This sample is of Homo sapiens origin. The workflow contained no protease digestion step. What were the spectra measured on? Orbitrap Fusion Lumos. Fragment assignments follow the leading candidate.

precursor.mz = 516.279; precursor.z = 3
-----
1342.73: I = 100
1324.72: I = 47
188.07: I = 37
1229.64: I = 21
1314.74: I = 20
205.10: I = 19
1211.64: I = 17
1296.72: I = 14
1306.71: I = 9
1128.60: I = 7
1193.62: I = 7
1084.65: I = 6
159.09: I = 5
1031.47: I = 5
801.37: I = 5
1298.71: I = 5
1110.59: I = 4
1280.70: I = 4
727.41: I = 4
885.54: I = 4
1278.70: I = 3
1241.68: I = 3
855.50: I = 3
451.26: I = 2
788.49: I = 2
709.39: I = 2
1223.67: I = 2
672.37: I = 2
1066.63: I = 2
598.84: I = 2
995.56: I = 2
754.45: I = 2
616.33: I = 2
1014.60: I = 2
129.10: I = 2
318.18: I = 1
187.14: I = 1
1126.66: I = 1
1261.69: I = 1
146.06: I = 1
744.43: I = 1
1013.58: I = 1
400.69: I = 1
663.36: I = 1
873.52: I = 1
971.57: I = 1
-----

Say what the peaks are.
imm W (159.09), y1 (205.10), y2 (318.18), y12^2 (709.39), b6 (727.41), b7 (855.50), b9-H2O (995.56), b9 (1013.58), b10-H2O (1110.59), b10 (1128.60), b11-H2O (1211.64), b11 (1229.64), a12 (1314.74), b12-H2O (1324.72), b12 (1342.73)

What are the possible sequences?
EEARLKKSADTLW [high]

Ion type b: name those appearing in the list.
b6, b7, b9, b10, b11 and b12.

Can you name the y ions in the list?
y1, y2 and y12.

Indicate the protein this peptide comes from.
L-lactate dehydrogenase A chain (LDHA, P00338), residues 312 to 324.